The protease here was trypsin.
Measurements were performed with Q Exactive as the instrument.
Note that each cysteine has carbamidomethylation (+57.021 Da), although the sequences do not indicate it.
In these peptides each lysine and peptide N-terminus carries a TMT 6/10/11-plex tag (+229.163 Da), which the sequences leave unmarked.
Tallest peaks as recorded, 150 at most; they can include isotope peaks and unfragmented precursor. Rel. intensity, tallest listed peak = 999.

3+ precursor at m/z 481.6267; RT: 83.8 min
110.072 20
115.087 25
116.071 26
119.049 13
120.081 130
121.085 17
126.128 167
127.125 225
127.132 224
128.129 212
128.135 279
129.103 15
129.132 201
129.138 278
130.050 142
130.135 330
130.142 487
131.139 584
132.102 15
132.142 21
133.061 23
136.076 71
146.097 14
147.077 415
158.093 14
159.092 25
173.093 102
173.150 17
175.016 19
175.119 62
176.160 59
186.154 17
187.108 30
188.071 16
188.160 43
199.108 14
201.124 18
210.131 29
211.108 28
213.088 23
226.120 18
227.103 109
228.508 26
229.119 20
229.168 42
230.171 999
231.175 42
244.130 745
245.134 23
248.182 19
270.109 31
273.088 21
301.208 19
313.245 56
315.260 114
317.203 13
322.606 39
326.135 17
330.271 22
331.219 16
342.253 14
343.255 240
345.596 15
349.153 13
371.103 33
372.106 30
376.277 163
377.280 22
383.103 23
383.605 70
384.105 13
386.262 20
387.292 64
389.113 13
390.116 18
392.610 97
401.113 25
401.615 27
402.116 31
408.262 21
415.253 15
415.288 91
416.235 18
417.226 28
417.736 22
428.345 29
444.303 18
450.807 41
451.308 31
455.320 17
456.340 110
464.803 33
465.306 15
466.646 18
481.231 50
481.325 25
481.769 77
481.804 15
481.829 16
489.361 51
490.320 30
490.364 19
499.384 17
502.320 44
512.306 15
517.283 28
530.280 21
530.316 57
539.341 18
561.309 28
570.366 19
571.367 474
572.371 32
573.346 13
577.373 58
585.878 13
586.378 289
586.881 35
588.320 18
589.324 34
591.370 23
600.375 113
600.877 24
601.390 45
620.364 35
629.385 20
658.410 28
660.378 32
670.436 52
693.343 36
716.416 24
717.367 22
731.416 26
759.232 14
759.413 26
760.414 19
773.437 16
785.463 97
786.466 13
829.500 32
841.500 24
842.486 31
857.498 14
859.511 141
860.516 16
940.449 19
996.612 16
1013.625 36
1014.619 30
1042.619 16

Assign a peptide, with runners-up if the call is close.
LIDVDGKPQ
Est. probability: 99%

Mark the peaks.
230.171 (intact tag) | 244.130 (y2) | 131.139 (reporter ion) | 130.142 (reporter ion) | 571.367 (b3) | 147.077 (y1) | 130.135 (reporter ion) | 128.135 (reporter ion) | 129.138 (reporter ion) | 343.255 (b1) | 127.125 (reporter ion) | 127.132 (reporter ion) | 128.129 (reporter ion) | 129.132 (reporter ion) | 126.128 (reporter ion) | 315.260 (a1) | 600.375 (b7++) | 456.340 (b2) | 227.103 (y2-NH3) | 785.463 (b5) | 530.316 (int(DGK)) | 670.436 (b4) | 601.390 (y3) | 231.175 (intact tag M+1) | 572.371 (b3 M+1) | 842.486 (b6) | 428.345 (a2) | 658.410 (y4) | 600.877 (b7++ M+1) | 591.370 (b7-H2O++) | 245.134 (y2 M+1) | 132.142 (reporter ion M+1) | 629.385 (int(VDGK)) | 226.120 (y2-H2O) | 773.437 (y5) | 786.466 (b5 M+1)